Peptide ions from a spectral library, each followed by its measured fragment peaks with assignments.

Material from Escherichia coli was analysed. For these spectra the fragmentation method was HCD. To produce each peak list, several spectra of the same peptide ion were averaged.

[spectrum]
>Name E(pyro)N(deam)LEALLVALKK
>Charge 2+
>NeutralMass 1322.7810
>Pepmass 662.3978
Ion m/z      abundance    Ion
--------------------------------------
344.183      1000
199.145      904
298.213      882          internal-ALL
227.103      839
340.151      833          b3
583.326      830
227.067      782          b2
469.193      743          b4
855.605      654          y8
540.230      633          b5
120.081      608
671.483      581          y6
129.103      506          y1-18
984.648      487          y9
784.568      487          y7
229.155      478
171.150      433
926.498      431
244.130      395
312.156      367          a3
558.400      352          y5
199.109      345
136.076      334
459.331      312          y4
147.113      304          y1
229.119      288
565.230      286
455.268      279
245.112      276
342.182      271
116.071      258
215.139      241
428.215      226
102.056      223          imm(E)
197.129      222
653.308      218
275.209      217          y2
244.166      214
183.150      197
101.072      193
682.393      190
169.134      176
217.135      172
781.459      170
211.145      169
243.134      163
201.124      160
880.531      159
230.115      155
326.208      149
296.198      146
130.087      143          y1-17
110.072      142
175.119      138
555.333      137
253.191      137
388.293      137          y3
226.119      134
321.124      131
472.295      130
483.820      125          y9-18^2
263.140      123
809.421      120
486.272      110
Chance of being right: 0.99

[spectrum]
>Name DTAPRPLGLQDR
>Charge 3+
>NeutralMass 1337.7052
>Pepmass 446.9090
Ion m/z      abundance    Ion
--------------------------------------
526.304      1000         y9^2
136.076      803
561.823      774          y10^2
175.119      489          y1
199.071      479          b2-18
120.081      459
249.160      427
189.087      379          a2
129.102      362
141.066      360
147.113      348
144.066      341
115.051      319
780.426      307
361.026      286
615.335      260
357.250      249
798.447      240          y7
217.082      218          b2
360.029      204
129.066      190
130.086      180
243.109      180
110.072      174
728.417      172
101.071      146          imm(Q)
173.128      144
362.183      142
260.197      130
270.108      125          b3-18
359.028      121
215.114      112
198.087      98
201.123      97
597.325      90
418.204      85           y3
588.310      79           y5
158.092      76           y1-17
277.154      74
171.076      74
183.149      72
228.134      71
126.055      71
612.348      70           y11^2
143.118      70
167.055      69
145.097      64
199.180      62
517.792      59           y9-17^2
113.071      58
351.205      57           y6^2
877.489      57
242.113      53
468.282      50
102.055      50
115.087      50
112.087      50           imm(R-17)
487.290      49
948.526      48
237.135      48
169.133      47
211.144      47
173.092      46
119.049      45
Chance of being right: 0.99